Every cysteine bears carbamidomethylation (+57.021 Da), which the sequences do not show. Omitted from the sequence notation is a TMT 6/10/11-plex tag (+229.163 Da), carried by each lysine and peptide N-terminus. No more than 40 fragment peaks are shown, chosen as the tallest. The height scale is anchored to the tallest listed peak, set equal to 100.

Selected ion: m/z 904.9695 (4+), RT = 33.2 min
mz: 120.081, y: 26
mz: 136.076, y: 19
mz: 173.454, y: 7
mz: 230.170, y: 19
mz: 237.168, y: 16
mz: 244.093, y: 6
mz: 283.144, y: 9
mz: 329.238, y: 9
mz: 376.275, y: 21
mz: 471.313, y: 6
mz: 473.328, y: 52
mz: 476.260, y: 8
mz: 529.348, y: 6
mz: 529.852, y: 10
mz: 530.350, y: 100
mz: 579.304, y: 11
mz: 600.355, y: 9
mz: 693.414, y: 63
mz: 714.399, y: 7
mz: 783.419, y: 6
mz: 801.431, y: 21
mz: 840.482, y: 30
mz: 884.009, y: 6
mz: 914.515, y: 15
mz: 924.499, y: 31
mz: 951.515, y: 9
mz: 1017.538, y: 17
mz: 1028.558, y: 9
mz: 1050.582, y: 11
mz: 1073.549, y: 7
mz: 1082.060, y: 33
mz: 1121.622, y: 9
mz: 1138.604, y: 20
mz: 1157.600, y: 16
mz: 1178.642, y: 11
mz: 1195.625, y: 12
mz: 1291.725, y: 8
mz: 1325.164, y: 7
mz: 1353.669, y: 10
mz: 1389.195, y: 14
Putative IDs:
#1 QLENSLNEFGEKWELNSGDGAFYGPK (confident)
Mods: only the fixed ones
Molecular formula: C155[13C]12H249N36[15N]3O50
Intensity explained: 86%
Backbone bonds with an ion: 19 of 25
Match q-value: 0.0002
Source protein: Threonine--tRNA ligase 1, cytoplasmic (TARS1, P26639)
Taxon: Homo sapiens
Residues whose order the peaks leave open: Q1-L2, F9-K12, S17-D19
Annotated peaks: 120.08 is immonium F, 136.08 is immonium Y, 230.17 is whole tag, 237.17 is y(2)^2, 244.09 is EN internal, 376.28 is y(1), 471.31 is b(2), 473.33 is y(2), 476.26 is y(7)-NH3^2, 530.35 is y(3), 600.36 is b(3), 693.41 is y(4), 714.40 is b(4), 783.42 is b(5)-H2O, 801.43 is b(5), 840.48 is y(5), 914.52 is b(6), 924.50 is b(12)^2, 951.52 is y(7)-NH3, 1017.54 is b(13)^2, 1028.56 is b(7), 1073.55 is b(14)-NH3^2, 1082.06 is b(14)^2, 1138.60 is b(15)^2, 1157.60 is b(8), 1195.63 is b(16)^2, 1325.16 is b(19)^2, 1353.67 is b(20)^2, 1389.20 is b(21)^2

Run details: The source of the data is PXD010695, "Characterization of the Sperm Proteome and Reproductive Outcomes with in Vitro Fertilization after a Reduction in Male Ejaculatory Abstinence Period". The origin of the sample is Homo sapiens. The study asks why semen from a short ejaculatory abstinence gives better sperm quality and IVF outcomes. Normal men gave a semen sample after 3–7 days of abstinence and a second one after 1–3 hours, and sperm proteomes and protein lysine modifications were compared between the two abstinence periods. The enzyme used for digestion was trypsin. Spectra from Orbitrap Fusion, fragmentation method HCD.